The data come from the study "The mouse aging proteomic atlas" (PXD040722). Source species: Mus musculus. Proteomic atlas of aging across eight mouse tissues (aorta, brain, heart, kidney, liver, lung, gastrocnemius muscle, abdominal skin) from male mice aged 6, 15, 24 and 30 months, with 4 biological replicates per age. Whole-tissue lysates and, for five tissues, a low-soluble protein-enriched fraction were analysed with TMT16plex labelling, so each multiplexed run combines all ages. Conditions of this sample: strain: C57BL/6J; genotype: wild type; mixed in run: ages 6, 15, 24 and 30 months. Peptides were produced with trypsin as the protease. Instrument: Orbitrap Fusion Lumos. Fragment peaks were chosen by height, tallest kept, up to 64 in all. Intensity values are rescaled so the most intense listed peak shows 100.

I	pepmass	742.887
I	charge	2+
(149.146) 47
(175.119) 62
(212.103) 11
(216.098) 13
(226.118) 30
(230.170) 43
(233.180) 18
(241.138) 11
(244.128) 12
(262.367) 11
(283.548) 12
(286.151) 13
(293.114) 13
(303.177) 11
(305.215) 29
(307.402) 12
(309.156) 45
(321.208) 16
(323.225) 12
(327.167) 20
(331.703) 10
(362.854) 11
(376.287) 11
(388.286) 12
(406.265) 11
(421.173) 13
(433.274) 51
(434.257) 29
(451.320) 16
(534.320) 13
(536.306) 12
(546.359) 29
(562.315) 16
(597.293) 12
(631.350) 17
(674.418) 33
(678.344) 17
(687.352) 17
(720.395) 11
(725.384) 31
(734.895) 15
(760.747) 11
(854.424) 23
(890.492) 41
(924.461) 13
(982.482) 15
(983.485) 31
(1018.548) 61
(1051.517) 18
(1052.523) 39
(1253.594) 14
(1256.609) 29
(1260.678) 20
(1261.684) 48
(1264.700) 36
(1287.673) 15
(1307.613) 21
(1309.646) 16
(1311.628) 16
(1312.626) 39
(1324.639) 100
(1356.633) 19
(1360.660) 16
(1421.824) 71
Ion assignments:
- y1+, 175.12
- y2-NH3+, 286.15
- y2+, 303.18
- cleaved tag, 305.22
- a1+, 406.27
- b1+, 434.26
- a2+, 534.32
- b2+, 562.32
- y5+, 631.35
- b3+, 725.38
- b4+, 854.42
- b5+, 982.48
- y8+, 1051.52
Candidate peptides: {"[TMTpro]-EQYEQLSQR": "confident, 99%"}
Chemical formula: C57[13C]7H102N16[15N]2O22; Matched intensity: 19%; Cleavages seen: 7 of 8; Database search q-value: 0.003; Measured neutral mass: 1483.759 Da; Residues the ladder does not order: L6-S7